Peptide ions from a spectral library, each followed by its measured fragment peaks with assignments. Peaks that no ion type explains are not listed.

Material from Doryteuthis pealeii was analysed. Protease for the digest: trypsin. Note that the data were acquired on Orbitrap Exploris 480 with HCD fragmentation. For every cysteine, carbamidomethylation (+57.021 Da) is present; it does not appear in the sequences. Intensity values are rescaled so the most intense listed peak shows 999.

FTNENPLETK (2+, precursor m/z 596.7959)
129.102 834 y_1-H2O
130.086 307 y_1-NH3
147.113 999 y_1
221.129 238 a_2
231.113 61 b_2-H2O
248.161 129 y_2
249.123 82 b_2
359.194 95 y_3-H2O
587.341 286 y_5
701.384 94 y_6
830.425 64 y_7
944.469 148 y_8
1045.517 77 y_9
Confidence in the match: 99%

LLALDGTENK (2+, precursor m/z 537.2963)
129.102 374 y_1-H2O
130.086 192 y_1-NH3
147.113 284 y_1
157.134 157 internal-LA-CO
185.128 106 internal-LA
199.181 999 a_2
227.176 549 b_2
229.118 41 internal-LD
244.129 59 y_2-NH3
256.093 52 internal-DGT-H2O
261.156 229 y_2
274.103 37 internal-DGT
298.213 166 b_3
300.155 39 internal-ALD
372.188 80 y_3-H2O
390.198 64 y_3
403.146 38 internal-DGTE
491.247 43 y_4
530.257 38 y_5-H2O
548.268 274 y_5
645.284 47 y_6-H2O
646.267 36 y_6-NH3
663.295 346 y_6
684.393 204 b_7
776.378 214 y_7
829.402 54 y_8-H2O
847.415 525 y_8
960.502 98 y_9
Confidence in the match: 99%

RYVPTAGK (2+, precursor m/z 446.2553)
101.107 82 immonium K
129.102 999 y_1-H2O
130.086 535 y_1-NH3
136.076 43 immonium Y
147.113 605 y_1
186.124 275 y_2-H2O
187.108 99 y_2-NH3
204.134 849 y_2
275.172 230 y_3
300.170 56 b_5-H2O(2+)
303.145 60 b_2-NH3
320.172 76 b_2
376.219 49 y_4
391.246 221 a_3
402.214 53 b_3-NH3
419.240 488 b_3
437.252 56 precursor-H2O(2+)
473.272 156 y_5
589.346 175 a_5
599.330 264 b_5-H2O
617.341 338 b_5
660.383 482 a_6
688.378 251 b_6
717.404 212 a_7
745.400 279 b_7
Confidence in the match: 99%

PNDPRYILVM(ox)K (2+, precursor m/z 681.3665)
147.113 717 y_1
184.108 110 a_2
212.103 276 b_2
230.150 731 y_2-CH4SO
276.139 141 y_2-H2O
294.148 751 y_2
327.130 656 b_3
329.218 204 y_3-CH4SO
393.217 184 y_3
428.720 260 b_7(2+)
442.304 75 y_4-CH4SO
485.261 436 b_8(2+)
486.306 999 y_8-CH4SO(2+)
518.305 557 y_8(2+)
530.309 181 internal-PRYI
534.795 84 b_9(2+)
643.393 649 internal-PRYIL
649.367 641 precursor-CH4SO(2+)
742.461 808 internal-PRYILV
743.349 95 b_6
828.432 141 a_7
839.404 68 b_7-NH3
856.430 395 b_7
941.521 186 a_8
969.515 868 b_8
971.606 645 y_8-CH4SO
1035.603 365 y_8
1040.589 337 a_9
1068.584 681 b_9
1151.622 129 b_10-CH4SO
Confidence in the match: 99%